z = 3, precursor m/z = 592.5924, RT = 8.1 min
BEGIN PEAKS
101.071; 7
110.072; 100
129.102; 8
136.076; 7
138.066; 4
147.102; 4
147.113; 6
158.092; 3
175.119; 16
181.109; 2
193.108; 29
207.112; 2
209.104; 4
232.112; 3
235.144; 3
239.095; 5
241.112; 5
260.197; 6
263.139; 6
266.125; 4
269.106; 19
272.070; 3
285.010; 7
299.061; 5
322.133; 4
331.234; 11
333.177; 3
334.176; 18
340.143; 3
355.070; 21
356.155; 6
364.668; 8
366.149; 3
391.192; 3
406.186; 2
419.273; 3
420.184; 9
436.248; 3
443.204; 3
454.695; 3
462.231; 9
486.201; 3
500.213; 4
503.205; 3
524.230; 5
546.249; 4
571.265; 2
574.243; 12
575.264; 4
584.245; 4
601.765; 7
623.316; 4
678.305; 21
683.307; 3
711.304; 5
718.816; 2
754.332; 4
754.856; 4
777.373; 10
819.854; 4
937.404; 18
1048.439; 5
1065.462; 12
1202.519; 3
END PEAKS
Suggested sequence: HMAYAHQC[Carbamidomethyl]VSEASER (prob. 99%)
Theoretical neutral mass: 1774.7515 Da; Precursor mass error: +2.2 ppm; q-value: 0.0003; Measured neutral mass: 1774.755 Da; Order not fixed by the main ion series: S10-E11, S13-E14
Peak labels: 101.071 = imm. Q | 110.072 = imm. H | 136.076 = imm. Y | 158.092 = y1-NH3 | 175.119 = y1 | 181.109 = int(AH-CO) | 209.104 = int(AH) | 241.112 = a2 | 266.125 = int(HQ) | 269.106 = b2 | 322.133 = b3-H2O | 340.143 = b3 | 356.155 = b6++ | 366.149 = int(MAY) | 391.192 = y3 | 420.184 = b7++ | 443.204 = int(AYAH) | 462.231 = y4 | 503.205 = b4 | 524.230 = y9-H2O++ | 546.249 = a5 | 574.243 = b5 | 584.245 = b10-H2O++ | 601.765 = y10++ | 678.305 = y6 | 683.307 = a6 | 711.304 = b6 | 718.816 = y12++ | 754.332 = y13++ | 777.373 = y7 | 819.854 = y14++ | 937.404 = y8 | 1048.439 = y9-NH3 | 1065.462 = y9 | 1202.519 = y10

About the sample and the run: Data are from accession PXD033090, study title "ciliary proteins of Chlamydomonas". Organism of origin: Chlamydomonas reinhardtii. Experimental condition: strain: 21gr (CC-1690, mt+); genotype: wild type; material: cilia. The digest was prepared with trypsin. Acquisition: HCD on Q Exactive HF.